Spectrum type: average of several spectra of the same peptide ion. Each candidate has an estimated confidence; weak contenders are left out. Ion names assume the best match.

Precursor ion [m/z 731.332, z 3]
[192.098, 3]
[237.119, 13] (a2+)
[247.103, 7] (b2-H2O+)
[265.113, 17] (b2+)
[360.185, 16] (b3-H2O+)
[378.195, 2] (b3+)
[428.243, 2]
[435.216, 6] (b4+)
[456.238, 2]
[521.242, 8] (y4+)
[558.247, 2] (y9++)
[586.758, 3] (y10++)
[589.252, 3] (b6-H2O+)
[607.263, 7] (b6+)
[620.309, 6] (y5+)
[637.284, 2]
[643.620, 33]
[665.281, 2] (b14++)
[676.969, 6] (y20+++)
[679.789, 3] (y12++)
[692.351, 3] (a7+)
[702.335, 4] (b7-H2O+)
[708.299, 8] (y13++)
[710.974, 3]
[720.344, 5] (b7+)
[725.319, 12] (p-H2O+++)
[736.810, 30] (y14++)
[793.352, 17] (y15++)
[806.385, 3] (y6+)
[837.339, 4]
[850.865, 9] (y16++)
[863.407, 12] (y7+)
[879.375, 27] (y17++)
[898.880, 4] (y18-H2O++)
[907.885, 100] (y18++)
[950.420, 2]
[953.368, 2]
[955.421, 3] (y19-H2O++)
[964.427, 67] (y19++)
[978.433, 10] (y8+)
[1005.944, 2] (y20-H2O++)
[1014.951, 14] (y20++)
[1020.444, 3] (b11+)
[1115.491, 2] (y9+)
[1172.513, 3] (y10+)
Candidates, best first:
1. YTIGGDLGGGEGHN(deam)GWVSC(cam)VR | 99%
Modifications: deamidation on N14 and carbamidomethylation on C19
Elemental formula: C93H138N28O32S
Monoisotopic mass: 2190.9753 Da
Explained intensity: 89%
Cleavages seen: 16 of 20

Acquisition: Taxonomy: Zea mays. The data were collected using CID fragmentation.